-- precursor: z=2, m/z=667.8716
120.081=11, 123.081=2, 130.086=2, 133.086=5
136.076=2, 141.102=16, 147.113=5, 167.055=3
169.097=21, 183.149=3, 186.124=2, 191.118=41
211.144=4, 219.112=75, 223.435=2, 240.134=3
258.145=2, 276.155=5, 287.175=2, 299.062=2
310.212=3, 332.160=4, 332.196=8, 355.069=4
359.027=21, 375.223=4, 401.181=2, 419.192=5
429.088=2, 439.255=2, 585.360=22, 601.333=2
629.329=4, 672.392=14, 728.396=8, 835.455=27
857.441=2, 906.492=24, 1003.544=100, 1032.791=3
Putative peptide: AFLPAYSPIVEK (0.99)
PTMs: none
Molecular formula: C65H99N13O17
Calculated mass: 1333.7282 Da
Matched intensity: 87%
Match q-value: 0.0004
Source protein: Oxygen-dependent coproporphyrinogen-III oxidase (hemF, P72848)
Observed mass: 1333.729 Da
Assignments: 120.081 (imm(F)), 130.086 (y1-NH3), 136.076 (imm(Y)), 141.102 (internal PA-CO), 147.113 (y1), 169.097 (internal PA), 183.149 (internal LP-CO), 191.118 (a2), 211.144 (internal LP), 219.112 (b2), 258.145 (y2-H2O), 276.155 (y2), 310.212 (internal PIV), 332.160 (internal PAY), 332.196 (b3), 375.223 (y3), 419.192 (internal PAYS), 439.255 (internal PIVE), 585.360 (y5), 629.329 (internal PAYSPI), 672.392 (y6), 835.455 (y7), 906.492 (y8), 1003.544 (y9)

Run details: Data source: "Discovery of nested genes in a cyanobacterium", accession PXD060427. Species of origin: Synechocystis sp. PCC 6803. Conditions of this sample: strain: PCC 6803 wild type; material: cells; genotype: wild type carrying rhamnose-inducible FLAG-tagged protein plasmid; medium: CD medium, high-density cultivation; time: 24 h after rhamnose induction; extract: anti-FLAG co-immunoprecipitation eluate. Enzyme used for proteolysis: trypsin. The experiment used Q Exactive HF as its mass spectrometer. Fragment m/z values are singly charged equivalents where a charge could be assigned, and as recorded otherwise.